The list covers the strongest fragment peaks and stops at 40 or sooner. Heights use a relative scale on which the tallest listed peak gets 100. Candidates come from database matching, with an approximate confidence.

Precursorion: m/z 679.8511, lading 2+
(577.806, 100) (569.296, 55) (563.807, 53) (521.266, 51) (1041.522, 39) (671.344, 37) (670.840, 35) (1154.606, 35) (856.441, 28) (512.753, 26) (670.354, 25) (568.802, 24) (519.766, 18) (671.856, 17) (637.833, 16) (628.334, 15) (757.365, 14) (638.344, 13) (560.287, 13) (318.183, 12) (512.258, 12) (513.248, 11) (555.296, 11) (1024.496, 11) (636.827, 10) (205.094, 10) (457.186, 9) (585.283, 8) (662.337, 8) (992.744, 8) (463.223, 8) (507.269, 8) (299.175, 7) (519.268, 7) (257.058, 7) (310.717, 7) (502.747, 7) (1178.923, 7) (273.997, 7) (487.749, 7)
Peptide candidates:
  TPEEKTAVNALW (99%)
Formula: C61H95N15O20 | Monoisotopic mass: 1357.6878 Da | Share of listed intensity explained: 65% | Backbone bonds with an ion: 6 of 11 | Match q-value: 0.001 | Protein: Hemoglobin subunit delta (HBD, P02042) | Position in protein: 5-16 | Observed mass: 1357.688 Da
Annotated peaks: 205.094 y1 | 318.183 y2 | 457.186 b4 | 585.283 b5 | 757.365 b7 | 856.441 b8 | 1041.522 b10 | 521.266 b10++ | 1154.606 b11 | 577.806 b11++ | 507.269 y9-H2O++ | 1024.496 b10-NH3 | 512.258 b10-H2O++ | 512.753 b10-NH3++ | 568.802 b11-H2O++ | 569.296 b11-NH3++ | 670.840 parent-H2O++ | 671.344 parent-NH3++

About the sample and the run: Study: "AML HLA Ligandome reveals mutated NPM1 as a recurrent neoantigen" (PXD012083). The sample was taken from Homo sapiens. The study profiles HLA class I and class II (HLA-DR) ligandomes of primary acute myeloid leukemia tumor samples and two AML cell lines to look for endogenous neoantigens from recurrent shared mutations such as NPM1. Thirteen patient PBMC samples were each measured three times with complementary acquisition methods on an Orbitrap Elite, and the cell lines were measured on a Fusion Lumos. Experimental condition: material: peripheral blood mononuclear cells; clinical group: acute myeloid leukemia; extract: HLA-bound peptides (immunoprecipitation). No protease step here; the peptides were measured undigested. The fragments were produced by CID.